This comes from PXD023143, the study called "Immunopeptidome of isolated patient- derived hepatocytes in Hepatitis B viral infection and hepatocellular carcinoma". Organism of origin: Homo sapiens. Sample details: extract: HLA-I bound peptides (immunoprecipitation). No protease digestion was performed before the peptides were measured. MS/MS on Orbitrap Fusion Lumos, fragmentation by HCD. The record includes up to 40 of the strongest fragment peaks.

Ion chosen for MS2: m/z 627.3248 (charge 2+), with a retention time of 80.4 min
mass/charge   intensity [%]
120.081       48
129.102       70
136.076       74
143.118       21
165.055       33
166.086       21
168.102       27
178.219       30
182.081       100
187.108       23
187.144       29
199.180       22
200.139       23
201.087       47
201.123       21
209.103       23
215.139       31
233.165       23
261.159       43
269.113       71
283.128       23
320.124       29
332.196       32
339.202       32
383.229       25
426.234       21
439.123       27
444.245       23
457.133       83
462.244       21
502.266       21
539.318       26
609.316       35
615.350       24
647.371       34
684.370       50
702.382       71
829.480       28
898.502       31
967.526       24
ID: YPLQISPVSSY
P(correct): 99%
Runners-up: none
PTMs: none
Monoisotopic mass: 1252.6340 Da
Mass error: +0.9 ppm
Intensity explained: 38%
Bonds covered: 6 of 10
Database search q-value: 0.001
Source protein: Interferon regulatory factor 2 (IRF2, P14316)
Species: Homo sapiens
Precursor neutral mass: 1252.635 Da
Order not fixed by the main ion series: Y1-Q4, P7-V8
Ions assigned:
182.081 y1
136.076 immonium Y
702.382 b6
269.113 y2
684.370 b6-H2O
339.202 internal PLQ
898.502 b8
539.318 internal PLQIS
615.350 b5
967.526 b9-H2O
502.266 b4
426.234 internal QISP